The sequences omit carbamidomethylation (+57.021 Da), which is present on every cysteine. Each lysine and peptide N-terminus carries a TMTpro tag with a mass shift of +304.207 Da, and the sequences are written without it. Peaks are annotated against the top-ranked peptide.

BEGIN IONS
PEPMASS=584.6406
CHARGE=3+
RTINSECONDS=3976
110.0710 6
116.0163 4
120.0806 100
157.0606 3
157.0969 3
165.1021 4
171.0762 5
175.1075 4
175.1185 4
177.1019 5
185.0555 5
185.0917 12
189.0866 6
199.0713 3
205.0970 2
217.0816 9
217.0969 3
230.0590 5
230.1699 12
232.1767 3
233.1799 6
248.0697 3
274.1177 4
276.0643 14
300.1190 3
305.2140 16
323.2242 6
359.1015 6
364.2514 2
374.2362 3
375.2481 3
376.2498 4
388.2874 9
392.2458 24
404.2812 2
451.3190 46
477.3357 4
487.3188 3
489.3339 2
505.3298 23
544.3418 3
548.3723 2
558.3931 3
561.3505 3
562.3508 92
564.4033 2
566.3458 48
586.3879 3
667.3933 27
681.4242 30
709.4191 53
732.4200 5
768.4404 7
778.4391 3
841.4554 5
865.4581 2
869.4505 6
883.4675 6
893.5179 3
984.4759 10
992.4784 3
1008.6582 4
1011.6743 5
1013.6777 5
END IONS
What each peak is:
| m/z | ion |
|---|---|
| 451.3190 | y1 |
| 566.3458 | y2 |
| 667.3933 | y3 |
| 768.4404 | y4 |
| 883.4675 | y5 |
| 392.2458 | b1 |
| 505.3298 | b2 |
| 562.3508 | b3 |
| 709.4191 | b4 |
| 869.4505 | b5 |
| 984.4759 | b6 |
| 865.4581 | y5-H2O |
| 487.3188 | b2-H2O |
| 544.3418 | b3-H2O |
| 364.2514 | a1 |
| 477.3357 | a2 |
| 681.4242 | a4 |
| 841.4554 | a5 |
| 177.1019 | GF-CO internal |
| 189.0866 | DT-CO internal |
| 199.0713 | DT-H2O internal |
| 205.0970 | GF internal |
| 217.0816 | DT internal |
| 248.0697 | CD-CO internal |
| 276.0643 | CD internal |
| 120.0806 | Imm-F |
| 305.2140 | cleaved tag |
Possible identities:
  SLGFCDTTN[+0.9840]K (0.99)
Mods: deamidation on N9
Chemical formula: C63[13C]14H124N14[15N]4O25S
Cleavages seen: 9 of 9
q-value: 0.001
Precursor neutral mass: 1750.900 Da
Stretches of unproven order: none

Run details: The biological source of the sample is Homo sapiens. Protease used: trypsin. Instrument: Orbitrap Exploris 480 (fragmentation by HCD).